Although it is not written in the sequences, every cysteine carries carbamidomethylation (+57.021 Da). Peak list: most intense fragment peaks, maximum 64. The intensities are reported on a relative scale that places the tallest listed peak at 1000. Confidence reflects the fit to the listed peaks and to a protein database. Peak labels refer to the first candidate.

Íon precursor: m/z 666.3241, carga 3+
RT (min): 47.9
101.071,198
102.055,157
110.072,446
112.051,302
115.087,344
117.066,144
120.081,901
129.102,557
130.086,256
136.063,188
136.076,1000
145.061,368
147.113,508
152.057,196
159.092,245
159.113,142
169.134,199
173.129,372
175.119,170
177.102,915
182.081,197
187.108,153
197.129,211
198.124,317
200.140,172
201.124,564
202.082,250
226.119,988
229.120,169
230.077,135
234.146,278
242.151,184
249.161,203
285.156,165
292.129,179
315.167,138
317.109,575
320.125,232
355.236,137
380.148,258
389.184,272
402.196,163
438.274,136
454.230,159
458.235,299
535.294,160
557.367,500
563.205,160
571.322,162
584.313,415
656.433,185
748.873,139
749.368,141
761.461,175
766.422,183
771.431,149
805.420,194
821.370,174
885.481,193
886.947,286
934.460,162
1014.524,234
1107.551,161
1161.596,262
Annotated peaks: 102.055 immonium E | 110.072 immonium H | 117.066 a2+ | 120.081 immonium F | 129.102 y1-H2O+ | 130.086 y1-NH3+ | 136.076 immonium Y | 145.061 b2+ | 147.113 y1+ | 177.102 y3-H2O++ | 202.082 b3+ | 230.077 int(GGD) | 315.167 int(NSL) | 317.109 b4+ | 458.235 y4+ | 571.322 y5+ | 771.431 y7+ | 885.481 y8+ | 1014.524 y9+ | 1161.596 y10+
Ranking:
- SGGDIYGSVFENSLISSHK	0.99
Formula: C87H133N23O31
Precursor mass error: -1.7 ppm
Explained intensity: 42%
Bonds covered: 10 of 18
Protein's organism: Saccharomyces cerevisiae
Peptide ends: one end was not made by the enzyme

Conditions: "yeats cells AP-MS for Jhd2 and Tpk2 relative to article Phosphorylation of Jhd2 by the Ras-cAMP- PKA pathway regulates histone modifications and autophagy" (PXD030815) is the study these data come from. Sample origin: Saccharomyces cerevisiae. Experimental condition: material: affinity-purified protein complexes from cell lysate; medium: YPD rich medium; time: grown to OD600 1.0; extract: anti-FLAG or IgG bead affinity purification, on-bead trypsin digest. Digestion protease: trypsin. MS instrument: Q Exactive HF | fragmentation: HCD.